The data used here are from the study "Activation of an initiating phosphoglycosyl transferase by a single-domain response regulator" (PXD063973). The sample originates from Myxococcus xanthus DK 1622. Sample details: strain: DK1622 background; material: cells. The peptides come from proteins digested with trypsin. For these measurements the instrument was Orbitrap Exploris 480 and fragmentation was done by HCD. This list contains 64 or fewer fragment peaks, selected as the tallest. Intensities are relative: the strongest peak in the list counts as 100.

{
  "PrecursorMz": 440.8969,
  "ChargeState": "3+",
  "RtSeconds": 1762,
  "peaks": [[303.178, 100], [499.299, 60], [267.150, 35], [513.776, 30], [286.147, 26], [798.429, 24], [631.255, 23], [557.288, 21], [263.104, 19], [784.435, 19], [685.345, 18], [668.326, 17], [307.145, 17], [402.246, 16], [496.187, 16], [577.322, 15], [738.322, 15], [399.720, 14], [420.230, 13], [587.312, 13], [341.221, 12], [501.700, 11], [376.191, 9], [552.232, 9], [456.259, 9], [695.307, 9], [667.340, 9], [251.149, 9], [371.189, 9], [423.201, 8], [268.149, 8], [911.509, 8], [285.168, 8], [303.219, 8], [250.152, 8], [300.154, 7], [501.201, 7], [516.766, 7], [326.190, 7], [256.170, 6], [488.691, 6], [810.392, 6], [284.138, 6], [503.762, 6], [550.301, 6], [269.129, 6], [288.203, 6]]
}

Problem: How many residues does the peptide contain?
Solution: The peptide is 10 residues long.

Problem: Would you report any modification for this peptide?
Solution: Yes, this peptide has carbamidomethylation on C9.

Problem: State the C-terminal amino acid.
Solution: Residue: lysine (K).

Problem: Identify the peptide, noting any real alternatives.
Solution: FFDLIQHLC[Carbamidomethyl]K
Est. probability: 99%
Next best: none

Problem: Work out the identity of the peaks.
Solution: a2 (267.150), y2 (307.145), internal-FDL (376.191), y6++ (399.720), y3 (420.230), y7++ (456.259), y8++ (513.776), y4 (557.288), y9++ (587.312), y5-NH3 (668.326), y5 (685.345), y6 (798.429), y7 (911.509)

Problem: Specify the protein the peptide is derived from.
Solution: Fumarylacetoacetate hydrolase (MXAN_6349, Q1CYQ0), residues 241 to 250.

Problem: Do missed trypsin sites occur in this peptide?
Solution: It has none.

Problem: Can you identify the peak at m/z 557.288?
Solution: mz=557.288; ion=y4; description=the last 4 residues (HLCK), charge 1+

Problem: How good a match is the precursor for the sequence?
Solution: The expected m/z is 440.8972, making the error -0.6 ppm.